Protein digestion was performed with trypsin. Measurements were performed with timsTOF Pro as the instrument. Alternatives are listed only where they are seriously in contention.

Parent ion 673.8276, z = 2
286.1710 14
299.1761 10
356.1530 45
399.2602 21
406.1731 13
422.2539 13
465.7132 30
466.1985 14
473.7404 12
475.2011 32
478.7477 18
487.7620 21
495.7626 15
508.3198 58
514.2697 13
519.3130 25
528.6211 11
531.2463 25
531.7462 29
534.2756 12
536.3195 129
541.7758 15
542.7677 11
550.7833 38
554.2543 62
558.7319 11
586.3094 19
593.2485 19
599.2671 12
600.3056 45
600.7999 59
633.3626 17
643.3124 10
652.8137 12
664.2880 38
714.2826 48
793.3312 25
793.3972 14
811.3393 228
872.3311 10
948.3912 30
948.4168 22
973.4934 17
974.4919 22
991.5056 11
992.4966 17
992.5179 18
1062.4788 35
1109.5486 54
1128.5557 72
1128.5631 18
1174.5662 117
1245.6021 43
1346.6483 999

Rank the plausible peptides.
{"TAIIHPC[Carbamidomethyl]PTHAE": "firm, 99%"}

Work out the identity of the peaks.
356.15 is y3 | 554.25 is y5 | 714.28 is y6 | 811.34 is y7 | 406.17 is y7^2 | 948.39 is y8 | 531.25 is y9^2 | 1174.57 is y10 | 1245.60 is y11 | 286.17 is b3 | 399.26 is b4 | 536.32 is b5 | 633.36 is b6 | 793.40 is b7 | 991.51 is b9 | 1128.56 is b10 | 600.31 is b11^2 | 793.33 is y7-H2O | 973.49 is b9-H2O | 508.32 is a5 | 1346.65 is precursor | 593.25 is internal PC[Carbamidomethyl]PTH | 664.29 is internal PC[Carbamidomethyl]PTHA | 531.75 is y9^2 13C

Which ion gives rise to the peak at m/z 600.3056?
The ion at m/z 600.3056 is b11^2, corresponding to the first 11 residues (TAIIHPCPTHA), charge 2+.